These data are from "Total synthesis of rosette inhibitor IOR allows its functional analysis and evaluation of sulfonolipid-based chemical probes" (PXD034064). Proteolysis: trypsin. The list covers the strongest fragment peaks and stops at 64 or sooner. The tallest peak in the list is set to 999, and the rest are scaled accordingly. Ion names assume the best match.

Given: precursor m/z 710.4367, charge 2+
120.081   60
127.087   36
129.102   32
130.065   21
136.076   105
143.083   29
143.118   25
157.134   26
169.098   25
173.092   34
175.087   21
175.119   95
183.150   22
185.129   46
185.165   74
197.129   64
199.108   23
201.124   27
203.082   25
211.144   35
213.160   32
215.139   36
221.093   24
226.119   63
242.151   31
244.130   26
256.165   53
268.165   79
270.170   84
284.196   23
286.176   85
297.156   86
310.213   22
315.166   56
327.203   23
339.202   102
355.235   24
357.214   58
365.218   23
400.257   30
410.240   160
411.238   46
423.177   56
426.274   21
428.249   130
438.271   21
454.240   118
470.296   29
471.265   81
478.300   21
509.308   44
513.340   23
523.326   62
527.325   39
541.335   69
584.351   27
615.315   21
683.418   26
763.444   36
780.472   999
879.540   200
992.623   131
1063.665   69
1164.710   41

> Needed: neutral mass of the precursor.
Multiplying (m/z − 1.00728) by 2 gives a neutral mass of 1418.859 Da.

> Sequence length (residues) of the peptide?
A total of 14 residues.

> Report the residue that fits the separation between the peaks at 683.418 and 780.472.
The interval measures 97.054 and matches proline (P), residue mass 97.053.

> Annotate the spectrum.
{"y1 +R": 175.119, "y4 +PQA": 471.265, "y5 +L": 584.351, "y6 +V": 683.418, "y7 +P": 780.472, "y8 +V": 879.540, "y9 +L": 992.623, "y10 +A": 1063.665, "y11 +T": 1164.710, "b2 +AA": 143.083, "b3 +L": 256.165, "b4 +T": 357.214, "b5 +A": 428.249, "b6 +L": 541.335, "y4-NH3": 454.240, "y7-NH3": 763.444, "b4-H2O": 339.202, "b5-H2O": 410.240, "b6-H2O": 523.326, "a5": 400.257, "a6": 513.340, "internal AL-CO": 157.134, "internal TA": 173.092, "internal LP-CO": 183.150, "internal AL": 185.129, "internal LV-CO": 185.165, "internal VP": 197.129, "internal LP": 211.144, "internal LV": 213.160, "internal LT": 215.139, "internal PQ": 226.119, "internal ALT-H2O": 268.165, "internal ALV": 284.196, "internal ALT": 286.176, "internal PQA": 297.156, "internal LVP": 310.213, "internal VLPQ": 438.271}

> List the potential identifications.
AALTALVPVLPQAR
ID confidence: 0.99

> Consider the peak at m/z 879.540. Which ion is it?
That's y8 at m/z 879.540, in other words the last 8 residues (VPVLPQAR), charge 1+.